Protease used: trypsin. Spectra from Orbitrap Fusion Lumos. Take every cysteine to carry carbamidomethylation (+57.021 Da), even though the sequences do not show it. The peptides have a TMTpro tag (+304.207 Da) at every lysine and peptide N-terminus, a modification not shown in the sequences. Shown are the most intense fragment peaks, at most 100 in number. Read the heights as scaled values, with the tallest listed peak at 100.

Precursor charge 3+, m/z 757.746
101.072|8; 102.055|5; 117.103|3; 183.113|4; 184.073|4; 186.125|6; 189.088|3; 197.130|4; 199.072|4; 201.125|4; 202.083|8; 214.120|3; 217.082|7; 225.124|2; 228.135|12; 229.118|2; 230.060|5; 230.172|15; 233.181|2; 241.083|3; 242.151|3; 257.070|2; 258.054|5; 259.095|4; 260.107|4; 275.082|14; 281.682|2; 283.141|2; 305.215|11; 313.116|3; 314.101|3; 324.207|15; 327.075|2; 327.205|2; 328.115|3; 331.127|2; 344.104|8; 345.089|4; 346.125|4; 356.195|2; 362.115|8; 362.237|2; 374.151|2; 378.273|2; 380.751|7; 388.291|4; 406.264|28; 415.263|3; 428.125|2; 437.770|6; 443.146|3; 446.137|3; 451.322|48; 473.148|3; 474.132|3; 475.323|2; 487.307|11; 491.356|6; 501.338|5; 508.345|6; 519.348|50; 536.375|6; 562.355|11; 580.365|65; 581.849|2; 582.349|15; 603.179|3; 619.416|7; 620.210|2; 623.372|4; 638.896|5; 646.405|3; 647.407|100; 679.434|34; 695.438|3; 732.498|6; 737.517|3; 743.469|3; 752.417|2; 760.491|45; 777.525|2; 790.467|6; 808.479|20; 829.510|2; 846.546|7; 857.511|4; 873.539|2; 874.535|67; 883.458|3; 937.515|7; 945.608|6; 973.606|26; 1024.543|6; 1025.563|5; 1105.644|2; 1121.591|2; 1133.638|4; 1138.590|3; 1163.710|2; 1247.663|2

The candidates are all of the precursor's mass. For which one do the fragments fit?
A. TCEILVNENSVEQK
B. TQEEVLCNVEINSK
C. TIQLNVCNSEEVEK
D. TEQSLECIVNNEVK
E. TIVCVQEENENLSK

The answer is C.

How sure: 99%
Matched peaks:
ion	m/z
immonium Q	101.072
immonium E	102.055
int NS-H2O	184.073
int NV-CO	186.125
int SE-CO	189.088
int SE-H2O	199.072
int EV-CO	201.125
int NS	202.083
int NV	214.120
int SE	217.082
int LN	228.135
int EV	229.118
int EE-H2O	241.083
int IQ	242.151
int EE	259.095
int VC	260.107
int CN	275.082
y2-H2O^2	281.682
whole tag	305.215
int NSE-H2O	313.116
int LNV	327.205
int SEE-H2O	328.115
int NSE	331.127
int CNS-H2O	344.104
int SEE	346.125
int QLN	356.195
int CNS	362.115
int NVC	374.151
a1	378.273
b1	406.264
y1	451.322
a2	491.356
b2-H2O	501.338
b2	519.348
y2-H2O	562.355
y2	580.365
a3	619.416
b3	647.407
y3	679.434
a4	732.498
b4-NH3	743.469
b4	760.491
y4-H2O	790.467
y4	808.479
a5	846.546
b5-NH3	857.511
b5	874.535
y5	937.515
a6	945.608
b6	973.606
y6	1024.543
a7	1105.644
b7	1133.638
y7	1138.590